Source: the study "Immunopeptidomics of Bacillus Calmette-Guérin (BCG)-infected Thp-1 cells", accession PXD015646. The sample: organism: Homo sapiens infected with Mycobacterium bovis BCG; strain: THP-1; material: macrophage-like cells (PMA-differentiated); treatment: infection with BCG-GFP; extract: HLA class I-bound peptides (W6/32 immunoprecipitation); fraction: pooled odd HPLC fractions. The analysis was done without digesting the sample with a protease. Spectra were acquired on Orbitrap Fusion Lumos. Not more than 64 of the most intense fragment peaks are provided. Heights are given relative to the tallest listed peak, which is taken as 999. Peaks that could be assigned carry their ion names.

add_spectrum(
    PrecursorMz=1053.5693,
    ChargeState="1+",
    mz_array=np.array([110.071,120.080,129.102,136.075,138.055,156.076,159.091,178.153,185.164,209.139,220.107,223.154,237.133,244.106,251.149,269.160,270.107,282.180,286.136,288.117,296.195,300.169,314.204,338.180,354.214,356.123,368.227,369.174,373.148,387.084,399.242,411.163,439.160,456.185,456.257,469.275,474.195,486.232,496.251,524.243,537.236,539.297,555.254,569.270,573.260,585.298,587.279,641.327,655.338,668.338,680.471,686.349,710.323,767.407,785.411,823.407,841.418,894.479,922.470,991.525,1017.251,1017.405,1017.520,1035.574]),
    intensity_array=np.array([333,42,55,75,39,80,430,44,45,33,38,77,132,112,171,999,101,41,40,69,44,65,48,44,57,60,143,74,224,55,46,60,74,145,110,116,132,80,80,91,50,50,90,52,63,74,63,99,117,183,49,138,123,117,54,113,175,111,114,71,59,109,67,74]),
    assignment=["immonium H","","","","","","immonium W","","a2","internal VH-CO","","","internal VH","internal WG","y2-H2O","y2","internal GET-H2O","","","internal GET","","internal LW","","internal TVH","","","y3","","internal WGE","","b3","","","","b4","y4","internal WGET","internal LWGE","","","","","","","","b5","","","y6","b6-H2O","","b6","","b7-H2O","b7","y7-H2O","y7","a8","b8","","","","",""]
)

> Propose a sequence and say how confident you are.
VLWGETVHL
How sure: 99%

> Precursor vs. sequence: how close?
The theoretical value, m/z 1053.5728, yields a relative error of -3.3 ppm.

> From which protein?
Mitogen-activated protein kinase kinase kinase 8 (MAP3K8, P41279, Homo sapiens), residues 197 to 205.

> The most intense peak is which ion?
It is y2 at m/z 269.160: the last 2 residues (HL), charge 1+.